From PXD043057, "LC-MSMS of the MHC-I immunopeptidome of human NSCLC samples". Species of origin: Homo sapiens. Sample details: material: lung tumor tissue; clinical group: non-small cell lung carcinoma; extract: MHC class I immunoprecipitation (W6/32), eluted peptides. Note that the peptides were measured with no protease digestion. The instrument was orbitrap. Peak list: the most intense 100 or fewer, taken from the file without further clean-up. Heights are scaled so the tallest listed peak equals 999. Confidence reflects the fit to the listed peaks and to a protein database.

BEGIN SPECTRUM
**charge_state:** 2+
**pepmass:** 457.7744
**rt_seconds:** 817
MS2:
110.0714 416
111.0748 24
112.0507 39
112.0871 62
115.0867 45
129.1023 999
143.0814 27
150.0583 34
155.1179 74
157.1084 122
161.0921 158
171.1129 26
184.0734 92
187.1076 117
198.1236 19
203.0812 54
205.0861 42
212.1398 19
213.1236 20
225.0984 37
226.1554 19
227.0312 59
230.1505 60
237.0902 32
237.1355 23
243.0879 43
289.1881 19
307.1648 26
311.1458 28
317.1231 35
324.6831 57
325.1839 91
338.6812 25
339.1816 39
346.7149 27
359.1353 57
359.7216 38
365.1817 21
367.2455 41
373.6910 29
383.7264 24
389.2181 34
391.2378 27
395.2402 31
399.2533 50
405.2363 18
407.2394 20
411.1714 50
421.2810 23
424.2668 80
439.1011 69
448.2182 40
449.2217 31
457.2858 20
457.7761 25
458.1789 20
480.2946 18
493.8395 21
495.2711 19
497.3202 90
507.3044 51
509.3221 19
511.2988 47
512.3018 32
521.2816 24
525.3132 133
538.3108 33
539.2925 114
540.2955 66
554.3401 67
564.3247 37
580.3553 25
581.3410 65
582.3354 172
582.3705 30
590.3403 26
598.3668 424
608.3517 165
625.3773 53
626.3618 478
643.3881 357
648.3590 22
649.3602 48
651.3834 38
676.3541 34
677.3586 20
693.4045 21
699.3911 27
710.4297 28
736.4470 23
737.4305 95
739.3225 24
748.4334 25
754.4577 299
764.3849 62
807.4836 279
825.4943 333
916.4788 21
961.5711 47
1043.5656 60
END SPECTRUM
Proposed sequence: RPLGTTKAA
Confidence: 0.99
PTMs: none; Mass error: -0.3 ppm; Bond coverage: 6 of 8; Taxon: Homo sapiens; Precursor neutral mass: 913.534 Da; Order not shown by the fragments: R1-L3
Peak assignments: 626.3618 is b6; 598.3668 is a6; 825.4943 is b8; 754.4577 is b7; 807.4836 is b8-H2O; 608.3517 is b6-H2O; 161.0921 is y2; 525.3132 is b5; 187.1076 is y4-NH3²⁺; 737.4305 is b7-NH3; 497.3202 is a5; 424.2668 is b4; 112.0871 is immonium R-NH3; 507.3044 is b5-H2O; 367.2455 is b3; 143.0814 is y2-H2O; 457.7761 is precursor²⁺; 237.1355 is b2-NH3; 736.4470 is b7-H2O; 407.2394 is b4-NH3; 289.1881 is y3